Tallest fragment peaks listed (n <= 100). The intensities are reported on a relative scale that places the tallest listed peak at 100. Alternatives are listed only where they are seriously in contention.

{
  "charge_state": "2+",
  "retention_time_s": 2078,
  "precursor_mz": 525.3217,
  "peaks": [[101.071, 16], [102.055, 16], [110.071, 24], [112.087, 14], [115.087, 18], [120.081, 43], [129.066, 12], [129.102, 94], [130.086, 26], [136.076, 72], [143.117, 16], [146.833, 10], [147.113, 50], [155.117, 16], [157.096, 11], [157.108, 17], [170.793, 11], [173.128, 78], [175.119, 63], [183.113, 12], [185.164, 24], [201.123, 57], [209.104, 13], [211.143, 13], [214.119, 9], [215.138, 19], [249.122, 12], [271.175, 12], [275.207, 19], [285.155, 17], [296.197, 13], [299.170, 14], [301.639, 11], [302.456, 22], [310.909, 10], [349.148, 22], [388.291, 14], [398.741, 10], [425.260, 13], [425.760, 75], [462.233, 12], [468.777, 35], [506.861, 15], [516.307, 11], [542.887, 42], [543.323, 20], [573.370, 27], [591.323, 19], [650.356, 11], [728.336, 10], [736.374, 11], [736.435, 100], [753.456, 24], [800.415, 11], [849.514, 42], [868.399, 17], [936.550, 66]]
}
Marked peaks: y(6) (736.435), y(1)-H2O (129.102), a(2) (173.128), Imm-Y (136.076), y(8) (936.550), b(2) (201.123), y(1) (147.113), y(7) (849.514), y(8)^2+ (468.777), y(5) (573.370), y(1)-NH3 (130.086), int. YNA (349.148), y(2) (275.207), int. NAL (299.170), y(3) (388.291), b(3)-H2O (296.197), y(7)^2+ (425.260), b(2)-H2O (183.113), int. IYNA (462.233)
Likeliest peptide: LSIYNALKK
Estimated confidence: 99%
Mods: none
Theoretical neutral mass: 1048.6281 Da
Mass error: +0.7 ppm
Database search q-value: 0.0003
Protein's organism: Homo sapiens
Neutral mass: 1048.629 Da
Order not shown by the fragments: N5-A6

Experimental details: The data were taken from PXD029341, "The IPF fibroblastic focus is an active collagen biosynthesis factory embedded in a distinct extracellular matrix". The origin of the sample is Homo sapiens. Recorded for this sample: material: lung tissue, laser capture microdissected; clinical group: non-fibrotic control. Digestion was done with trypsin. Instrument used: Q Exactive HF. Fragmentation used: HCD.